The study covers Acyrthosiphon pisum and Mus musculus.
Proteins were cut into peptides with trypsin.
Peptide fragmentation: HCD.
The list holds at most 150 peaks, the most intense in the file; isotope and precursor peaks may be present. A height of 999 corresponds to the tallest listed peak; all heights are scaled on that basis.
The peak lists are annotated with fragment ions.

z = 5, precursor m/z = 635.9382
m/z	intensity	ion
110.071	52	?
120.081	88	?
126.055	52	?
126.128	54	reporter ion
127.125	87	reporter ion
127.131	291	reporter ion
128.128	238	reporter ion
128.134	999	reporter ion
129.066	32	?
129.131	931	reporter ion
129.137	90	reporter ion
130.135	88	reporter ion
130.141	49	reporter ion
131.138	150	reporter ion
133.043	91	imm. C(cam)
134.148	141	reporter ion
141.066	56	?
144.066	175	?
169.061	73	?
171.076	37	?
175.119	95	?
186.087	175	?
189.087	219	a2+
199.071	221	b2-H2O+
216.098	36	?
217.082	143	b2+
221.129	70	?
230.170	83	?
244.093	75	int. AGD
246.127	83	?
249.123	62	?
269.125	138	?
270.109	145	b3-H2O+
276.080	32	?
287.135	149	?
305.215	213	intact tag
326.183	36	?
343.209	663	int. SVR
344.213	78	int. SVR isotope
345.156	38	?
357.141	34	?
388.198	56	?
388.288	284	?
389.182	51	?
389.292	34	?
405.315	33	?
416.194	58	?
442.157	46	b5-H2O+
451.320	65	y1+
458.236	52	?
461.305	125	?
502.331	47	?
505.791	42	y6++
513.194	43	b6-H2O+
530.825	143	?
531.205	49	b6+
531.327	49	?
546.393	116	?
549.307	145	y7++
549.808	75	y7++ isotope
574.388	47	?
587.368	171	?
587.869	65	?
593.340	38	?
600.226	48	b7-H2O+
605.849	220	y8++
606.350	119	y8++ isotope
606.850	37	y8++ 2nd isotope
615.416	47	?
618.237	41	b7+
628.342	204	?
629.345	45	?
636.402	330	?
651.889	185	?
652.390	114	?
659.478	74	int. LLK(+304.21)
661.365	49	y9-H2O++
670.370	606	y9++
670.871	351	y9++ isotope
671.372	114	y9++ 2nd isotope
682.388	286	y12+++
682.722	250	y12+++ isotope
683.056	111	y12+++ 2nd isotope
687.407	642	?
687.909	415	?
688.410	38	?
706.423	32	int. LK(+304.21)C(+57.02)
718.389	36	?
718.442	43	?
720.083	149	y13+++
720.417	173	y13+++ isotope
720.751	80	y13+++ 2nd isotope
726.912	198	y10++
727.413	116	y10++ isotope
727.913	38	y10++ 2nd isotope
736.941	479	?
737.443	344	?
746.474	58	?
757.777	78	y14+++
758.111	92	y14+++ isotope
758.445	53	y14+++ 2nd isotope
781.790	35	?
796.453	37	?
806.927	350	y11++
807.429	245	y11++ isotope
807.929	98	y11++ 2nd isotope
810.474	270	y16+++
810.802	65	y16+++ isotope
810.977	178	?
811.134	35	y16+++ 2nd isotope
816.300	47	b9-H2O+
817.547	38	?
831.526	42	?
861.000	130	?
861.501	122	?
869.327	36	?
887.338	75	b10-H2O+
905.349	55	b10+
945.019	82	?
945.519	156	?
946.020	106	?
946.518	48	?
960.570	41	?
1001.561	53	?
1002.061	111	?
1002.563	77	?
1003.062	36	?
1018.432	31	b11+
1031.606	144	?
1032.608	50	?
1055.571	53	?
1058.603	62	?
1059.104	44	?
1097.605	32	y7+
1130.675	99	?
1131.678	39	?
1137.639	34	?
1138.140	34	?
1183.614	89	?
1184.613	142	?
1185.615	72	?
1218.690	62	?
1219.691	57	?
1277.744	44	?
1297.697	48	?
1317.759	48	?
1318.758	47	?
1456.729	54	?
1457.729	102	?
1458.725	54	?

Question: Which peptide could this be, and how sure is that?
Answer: DTAGDASESALLK(+304.21)C(+57.02)IELSC(+57.02)GSVRK(+304.21)
Match probability: 0.99

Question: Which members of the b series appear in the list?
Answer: b2, b6, b7, b10 and b11.

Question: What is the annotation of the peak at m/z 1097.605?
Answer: Assignment for m/z 1097.605: y7+, i.e. the last 7 residues (SCGSVRK), charge 1+.

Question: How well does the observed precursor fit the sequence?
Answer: By calculation the m/z is 635.9375, which means an error of +1.1 ppm.

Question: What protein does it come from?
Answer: Sodium/potassium-transporting ATPase subunit alpha-2 (Atp1a2, Q6PIE5, Mus musculus), residues 444 to 467.